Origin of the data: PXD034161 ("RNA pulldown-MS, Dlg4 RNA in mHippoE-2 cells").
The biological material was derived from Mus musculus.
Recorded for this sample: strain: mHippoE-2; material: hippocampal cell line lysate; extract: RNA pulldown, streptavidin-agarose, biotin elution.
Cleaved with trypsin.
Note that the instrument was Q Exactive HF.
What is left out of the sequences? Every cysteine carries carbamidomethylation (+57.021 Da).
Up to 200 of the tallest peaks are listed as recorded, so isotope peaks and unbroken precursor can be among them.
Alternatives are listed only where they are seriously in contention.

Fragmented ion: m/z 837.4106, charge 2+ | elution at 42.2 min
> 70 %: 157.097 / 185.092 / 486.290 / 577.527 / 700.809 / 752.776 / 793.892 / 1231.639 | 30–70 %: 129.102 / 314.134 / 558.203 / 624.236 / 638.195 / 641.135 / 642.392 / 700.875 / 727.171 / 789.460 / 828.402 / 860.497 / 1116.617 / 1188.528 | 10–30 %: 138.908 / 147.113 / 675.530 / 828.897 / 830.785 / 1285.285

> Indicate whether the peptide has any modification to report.
The answer is no.

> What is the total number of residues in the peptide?
It has 14 residues.

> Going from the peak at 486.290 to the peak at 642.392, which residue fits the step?
The gap is 156.102, which matches arginine (R), residue mass 156.101.

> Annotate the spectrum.
486.29	y4
157.10	a2
185.09	b2
1231.64	y10
793.89	y13^2+
828.40	prec-H2O^2+
860.50	y7
1188.53	b10
314.13	b3
558.20	b5
1116.62	y9
129.10	y1-H2O
642.39	y5
789.46	y6
828.90	prec-H2O^2+ iso1
147.11	y1

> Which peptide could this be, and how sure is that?
1. SPEEDQQAFRPLEK - 99%